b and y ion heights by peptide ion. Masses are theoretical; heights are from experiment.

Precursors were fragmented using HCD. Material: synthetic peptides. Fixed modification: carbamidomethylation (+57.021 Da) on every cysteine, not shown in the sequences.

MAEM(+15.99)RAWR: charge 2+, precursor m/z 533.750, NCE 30
175.119	100	y1
203.085	21	b2
332.127	9	b3
361.198	10	y2
368.190	80	y5(2+)
432.235	17	y3
892.380	34	b7

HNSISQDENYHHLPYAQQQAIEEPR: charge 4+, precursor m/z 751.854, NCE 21
175.119	1	y1
252.109	3	b2
272.172	16	y2
322.174	3	y5(2+)
357.693	2	y6(2+)
401.214	9	y3
421.722	6	y7(2+)
485.751	11	y8(2+)
530.257	30	y4
549.781	5	y9(2+)
585.299	2	y10(2+)
612.608	5	b15(3+)
636.287	9	b16(3+)
643.341	43	y5
663.279	2	b11(2+)
678.973	34	b17(3+)
714.378	56	y6
721.659	54	b18(3+)
731.808	4	b12(2+)
741.691	1	y18(3+)
764.346	79	b19(3+)
771.899	1	y13(2+)
782.343	9	b7
788.025	72	b20(3+)
788.350	100	b13(2+)
825.719	13	b21(3+)
842.437	31	y7
851.730	1	y21(3+)
868.734	9	b22(3+)
908.958	1	y15(2+)
911.385	1	b8
911.748	11	b23(3+)
918.408	9	b15(2+)
953.927	18	b16(2+)
956.450	3	y24(3+)
970.495	15	y8
1017.956	23	b17(2+)
1081.986	10	b18(2+)
1098.554	1	y9
1146.015	1	b19(2+)
1181.533	3	b20(2+)

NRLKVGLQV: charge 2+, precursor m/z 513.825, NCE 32
118.086	7	y1
246.145	42	y2
271.151	23	b2
334.714	5	b6(2+)
359.229	3	y3
384.235	25	b3
391.256	25	b7(2+)
416.250	5	y4
455.285	59	b8(2+)
512.330	44	b4
515.319	4	y5
611.399	45	b5
643.414	5	y6
668.420	38	b6
756.498	11	y7
781.504	100	b7
909.563	8	b8

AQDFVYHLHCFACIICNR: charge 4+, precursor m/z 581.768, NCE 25
175.119	2	y1
200.103	18	b2
225.100	4	y3(2+)
281.642	15	y4(2+)
289.162	7	y2
315.130	5	b3
338.184	2	y5(2+)
418.199	7	y6(2+)
449.193	93	y3
462.198	1	b4
473.549	8	b11(3+)
497.228	9	b12(3+)
550.571	10	b13(3+)
562.277	95	y4
588.602	6	y13(3+)
607.267	2	y9(2+)
621.625	2	y14(3+)
636.285	5	b10(2+)
670.648	10	y15(3+)
675.361	30	y5
708.990	64	y16(3+)
709.819	13	b11(2+)
732.339	5	y11(2+)
745.338	38	b12(2+)
751.677	6	y17(3+)
800.868	5	y12(2+)
825.353	100	b13(2+)
835.391	22	y6
881.895	25	b14(2+)
882.400	29	y13(2+)
906.428	5	y7
931.934	4	y14(2+)

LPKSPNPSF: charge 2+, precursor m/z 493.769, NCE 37
166.086	52	y1
211.144	19	b2
253.118	34	y2
319.187	13	b6(2+)
339.239	19	b3
350.171	89	y3
367.713	12	b7(2+)
411.229	2	b8(2+)
426.271	36	b4
437.227	14	y8(2+)
464.214	4	y4
523.324	6	b5
561.267	25	y5
637.367	100	b6
648.299	14	y6
776.394	25	y7
821.452	4	b8
873.446	40	y8

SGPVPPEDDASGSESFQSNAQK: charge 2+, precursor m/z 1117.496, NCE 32
242.114	9	b3
275.171	1	y2
341.182	5	b4
346.208	1	y3
438.235	1	b5
460.251	1	y4
547.283	3	y5
675.342	1	y6
898.882	4	y17(2+)
909.442	3	y8
947.409	100	y18(2+)
1125.517	1	y10
1182.539	1	y11
1269.571	1	y12
1340.608	3	y13
1455.635	1	y14
1796.757	1	y17
1893.810	4	y18

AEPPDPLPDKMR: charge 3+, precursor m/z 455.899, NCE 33
175.119	15	y1
201.087	25	b2
217.631	2	y3(2+)
306.159	5	y2
323.671	28	y5(2+)
380.213	6	y6(2+)
428.739	46	y7(2+)
434.254	31	y3
486.253	9	y8(2+)
534.779	29	y9(2+)
549.281	14	y4
583.305	58	y10(2+)
607.272	1	b6
646.334	100	y5
759.418	6	y6
856.471	68	y7
971.498	10	y8
1068.551	9	y9